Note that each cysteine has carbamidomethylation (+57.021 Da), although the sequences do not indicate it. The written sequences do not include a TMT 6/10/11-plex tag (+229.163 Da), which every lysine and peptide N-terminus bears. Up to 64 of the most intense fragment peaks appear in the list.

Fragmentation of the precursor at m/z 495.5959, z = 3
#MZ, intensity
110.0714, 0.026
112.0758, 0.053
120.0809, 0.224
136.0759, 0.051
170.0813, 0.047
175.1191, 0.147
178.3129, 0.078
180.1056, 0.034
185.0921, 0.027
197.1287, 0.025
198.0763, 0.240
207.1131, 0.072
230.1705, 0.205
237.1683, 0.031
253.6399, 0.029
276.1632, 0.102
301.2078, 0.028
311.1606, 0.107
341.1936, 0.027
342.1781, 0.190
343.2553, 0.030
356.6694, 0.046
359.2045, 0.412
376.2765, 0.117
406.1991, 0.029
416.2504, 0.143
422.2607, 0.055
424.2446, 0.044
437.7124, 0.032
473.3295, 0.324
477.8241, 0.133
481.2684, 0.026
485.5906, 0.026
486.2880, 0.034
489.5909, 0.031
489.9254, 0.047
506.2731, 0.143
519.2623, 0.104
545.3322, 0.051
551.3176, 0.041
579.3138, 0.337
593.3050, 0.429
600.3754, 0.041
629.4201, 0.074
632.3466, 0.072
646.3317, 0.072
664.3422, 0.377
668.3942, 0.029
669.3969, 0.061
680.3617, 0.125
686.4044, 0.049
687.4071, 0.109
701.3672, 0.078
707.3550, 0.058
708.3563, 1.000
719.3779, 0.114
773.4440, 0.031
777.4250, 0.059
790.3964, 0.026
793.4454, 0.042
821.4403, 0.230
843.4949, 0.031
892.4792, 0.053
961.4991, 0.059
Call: WYEIASFPSR
Confidence in the match: 99%
Competing matches: -
Modified residues: only the fixed ones; Molecular formula: C68[13C]4H102N15[15N]O18; Matched intensity: 64%; Backbone bonds with an ion: 8 of 9; Observed mass: 1483.766 Da; Order not fixed by the main ion series: P8-S9
Marked peaks:
b3	708.3563
y5	593.3050
y3	359.2045
y6	664.3422
b2	579.3138
b4	821.4403
F immonium	120.0809
intact tag	230.1705
y3-NH3	342.1781
y1	175.1191
b1	416.2504
y4	506.2731
a3	680.3617
y6-H2O	646.3317
b6-H2O	961.4991
y7	777.4250
b5	892.4792
Y immonium	136.0759
p-NH3+++	489.9254
a4	793.4454
a2	551.3176
y3++	180.1056
p-H2O+++	489.5909
internal YEI	406.1991
y4++	253.6399
internal PS	185.0921
y3-H2O	341.1936

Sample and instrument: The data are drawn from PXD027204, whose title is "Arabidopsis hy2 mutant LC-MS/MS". The biological source of the sample is Arabidopsis thaliana. Sample details: strain: Col-4; material: seedlings; genotype: wild type; medium: half-strength Murashige and Skoog, 1% sucrose, agar; fraction: 5. The proteins were cleaved with trypsin. MS/MS on Orbitrap Fusion Lumos, fragmentation by HCD.